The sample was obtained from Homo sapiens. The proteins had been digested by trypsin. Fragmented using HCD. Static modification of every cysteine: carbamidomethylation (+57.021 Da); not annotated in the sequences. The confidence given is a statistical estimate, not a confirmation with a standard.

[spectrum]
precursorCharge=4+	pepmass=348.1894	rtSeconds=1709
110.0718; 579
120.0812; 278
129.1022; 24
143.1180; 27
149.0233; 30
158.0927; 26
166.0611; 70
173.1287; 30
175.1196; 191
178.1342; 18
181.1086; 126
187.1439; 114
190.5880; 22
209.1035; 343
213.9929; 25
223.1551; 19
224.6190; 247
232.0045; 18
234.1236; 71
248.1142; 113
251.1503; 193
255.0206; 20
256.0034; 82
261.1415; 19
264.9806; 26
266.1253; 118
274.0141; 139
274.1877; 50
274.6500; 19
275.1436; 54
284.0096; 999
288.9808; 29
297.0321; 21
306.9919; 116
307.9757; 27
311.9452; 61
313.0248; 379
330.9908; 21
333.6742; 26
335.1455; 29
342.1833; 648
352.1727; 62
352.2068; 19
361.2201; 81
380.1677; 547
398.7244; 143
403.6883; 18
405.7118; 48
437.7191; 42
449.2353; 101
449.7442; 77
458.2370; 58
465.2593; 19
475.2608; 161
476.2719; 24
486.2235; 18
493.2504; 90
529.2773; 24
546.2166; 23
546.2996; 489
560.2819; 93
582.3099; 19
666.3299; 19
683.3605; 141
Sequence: HAGNLTLHANSVR - 0.99
Precursor error: +0.9 ppm
Explained intensity: 55%
Bond coverage: 11 of 12
Taxon: Homo sapiens
Explained peaks:
  342.18 y6^2
  110.07 imm(H)
  380.17 b4
  546.30 y5
  209.10 b2
  251.15 internal LH
  175.12 y1
  475.26 y4
  398.72 y7^2
  683.36 y6
  181.11 a2
  266.13 b3
  248.11 b3-H2O
  449.24 b9-H2O^2
  493.25 b5
  361.22 y3
  352.17 a4
  274.19 y2
  158.09 y1-NH3
  529.28 y5-NH3
  190.59 b4^2
  223.16 internal LH-CO
  666.33 y6-NH3
  465.26 a5